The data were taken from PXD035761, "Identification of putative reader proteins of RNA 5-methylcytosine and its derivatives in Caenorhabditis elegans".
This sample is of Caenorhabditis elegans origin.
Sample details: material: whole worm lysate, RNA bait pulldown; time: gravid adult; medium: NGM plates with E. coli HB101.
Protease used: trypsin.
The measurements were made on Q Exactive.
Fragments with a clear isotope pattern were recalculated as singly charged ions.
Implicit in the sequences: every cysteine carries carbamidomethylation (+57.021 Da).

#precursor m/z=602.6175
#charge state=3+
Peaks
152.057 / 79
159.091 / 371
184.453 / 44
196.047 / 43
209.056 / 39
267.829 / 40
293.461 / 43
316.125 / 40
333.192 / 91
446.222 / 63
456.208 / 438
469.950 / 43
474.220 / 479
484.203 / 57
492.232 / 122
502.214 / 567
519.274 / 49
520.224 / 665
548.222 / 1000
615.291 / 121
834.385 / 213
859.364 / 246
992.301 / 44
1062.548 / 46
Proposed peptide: KEEDIEDIWEWWK
Estimated probability: 0.99
PTMs: none | Calculated mass: 1804.8308 Da | Intensity explained: 44% | Bond coverage: 6 of 12 | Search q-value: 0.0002 | Source protein: DNA topoisomerase 1 (top-1, O17966) | Location: 237-249 | Organism: Caenorhabditis elegans | Residues whose order the peaks leave open: K1-D4, E6-D7, W9-E10, W12-K13
Matched peaks:
159.091  imm(W)
333.192  y2
474.220  a4
484.203  b4-H2O
502.214  b4
519.274  y3
615.291  b5
834.385  y5
859.364  b7